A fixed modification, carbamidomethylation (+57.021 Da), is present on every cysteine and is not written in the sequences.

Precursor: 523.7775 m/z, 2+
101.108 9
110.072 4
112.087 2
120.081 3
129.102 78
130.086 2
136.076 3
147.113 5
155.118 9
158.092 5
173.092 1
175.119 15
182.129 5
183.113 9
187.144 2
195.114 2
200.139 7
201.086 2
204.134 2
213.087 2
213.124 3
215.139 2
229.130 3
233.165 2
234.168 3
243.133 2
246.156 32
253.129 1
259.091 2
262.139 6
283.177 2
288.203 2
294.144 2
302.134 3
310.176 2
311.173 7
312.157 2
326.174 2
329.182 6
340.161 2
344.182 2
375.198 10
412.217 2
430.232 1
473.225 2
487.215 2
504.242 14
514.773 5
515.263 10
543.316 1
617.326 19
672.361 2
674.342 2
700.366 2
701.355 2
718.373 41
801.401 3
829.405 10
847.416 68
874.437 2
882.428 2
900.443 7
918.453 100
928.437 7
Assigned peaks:
* 175.119 = y1
* 246.156 = y2
* 375.198 = y3
* 504.242 = y4
* 617.326 = y5
* 718.373 = y6
* 847.416 = y7
* 918.453 = y8
* 200.139 = b2
* 329.182 = b3
* 430.232 = b4
* 543.316 = b5
* 672.361 = b6
* 801.401 = b7
* 158.092 = y1-NH3
* 229.130 = y2-NH3
* 487.215 = y4-NH3
* 700.366 = y6-H2O
* 829.405 = y7-H2O
* 900.443 = y8-H2O
* 182.129 = b2-H2O
* 183.113 = b2-NH3
* 311.173 = b3-H2O
* 312.157 = b3-NH3
* 412.217 = b4-H2O
* 101.108 = a1
* 514.773 = precursor-H2O++
* 515.263 = precursor-NH3++
* 173.092 = int AE-CO
* 187.144 = int TL-CO
* 201.086 = int AE
* 215.139 = int TL
* 243.133 = int LE
* 259.091 = int EE
* 302.134 = int AET
* 326.174 = int ETL-H2O
* 344.182 = int ETL
* 473.225 = int ETLE
* 112.087 = Imm-R-NH3
Peptide call: KAETLEEAR (prob. 99%)
Modified residues: none
Calculated monoisotopic mass: 1045.5404 Da
Mass error: +0.1 ppm
Share of listed intensity explained: 74%
Precursor neutral mass: 1045.540 Da
Order not shown by the fragments: none

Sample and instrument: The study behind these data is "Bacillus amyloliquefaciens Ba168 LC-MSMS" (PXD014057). Species: Bacillus amyloliquefaciens. The sample: strain: Ba168 (CGMCC 6462); material: culture supernatant proteins; medium: inorganic nitrogen medium (glucose, ammonium sulfate); time: 72 h; extract: ammonium sulfate precipitate, tryptic digest. The protease used was trypsin. Measurements were performed with Q Exactive as the instrument.